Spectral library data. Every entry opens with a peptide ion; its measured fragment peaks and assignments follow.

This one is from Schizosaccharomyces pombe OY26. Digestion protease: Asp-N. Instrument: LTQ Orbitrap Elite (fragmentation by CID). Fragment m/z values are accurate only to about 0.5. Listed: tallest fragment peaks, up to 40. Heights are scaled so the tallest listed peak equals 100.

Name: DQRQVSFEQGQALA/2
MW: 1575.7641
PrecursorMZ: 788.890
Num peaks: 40
528.16 6 b4
587.22 7 y6
599.20 7 a5
609.79 9
624.06 8
627.26 45 b5
628.21 11 b5 13C
630.40 8
638.46 8
643.21 7
652.54 15
665.05 8
670.68 16
674.01 10
679.13 56
686.49 11
687.87 100 b12++
689.04 12
694.60 7
713.14 7
714.23 15 b6
716.06 15
717.54 7
722.00 12
726.54 13
727.50 15
730.54 17
735.64 55
744.48 87 b13++
748.28 10
861.31 35 b7
862.32 11 b7 13C
863.29 7
950.31 16 y9
951.35 7 y9 13C
990.33 17 b8
991.41 10 b8 13C
1118.43 14 b9
1119.60 7 b9 13C
1303.53 7 b11
How sure: almost certain, 99%

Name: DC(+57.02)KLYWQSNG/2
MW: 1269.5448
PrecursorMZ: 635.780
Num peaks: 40
405.21 22 y4
517.26 32 b4
537.94 23
561.49 14
573.22 15 y5-H2O
574.26 23 y5-NH3
575.26 13
578.90 13
581.53 19
584.07 13
585.76 13
589.65 39
591.33 82 y5
592.37 16 y5 13C
596.49 26
598.05 28
605.48 12
646.60 13
671.52 24
672.16 13
676.81 16
679.33 18
680.28 100 b5
681.32 27 b5 13C
703.56 14
704.65 14
708.50 73
712.46 13
733.57 22
738.47 13
740.51 13
754.22 31 y6
755.46 14
761.82 14
765.82 14
766.92 13
866.43 52 b6
867.42 26 y7
994.36 33 b7
995.39 21 b7 13C
How sure: almost certain, 99%

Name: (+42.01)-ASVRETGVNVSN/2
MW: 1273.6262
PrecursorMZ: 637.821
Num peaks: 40
220.07 22 y2
433.23 45 y4
519.32 10
521.09 24
528.29 38 b10++
551.35 22
552.16 16
571.82 39 b11++
579.77 12
585.13 28
589.30 18 y6
592.05 16
593.55 11
599.80 19
602.66 13
609.80 10
657.60 12
681.34 11
686.36 58 b6
690.50 17
694.55 96
695.92 18
696.76 12
700.48 53
705.23 21
710.91 19
719.65 27
722.88 59
735.17 13
739.05 17
742.81 32
773.47 11
812.76 19
829.53 10
835.12 50
842.47 100 b8
843.56 18 b8 13C
956.47 19 b9
1055.55 57 b10
1142.56 11 b11
How sure: almost certain, 99%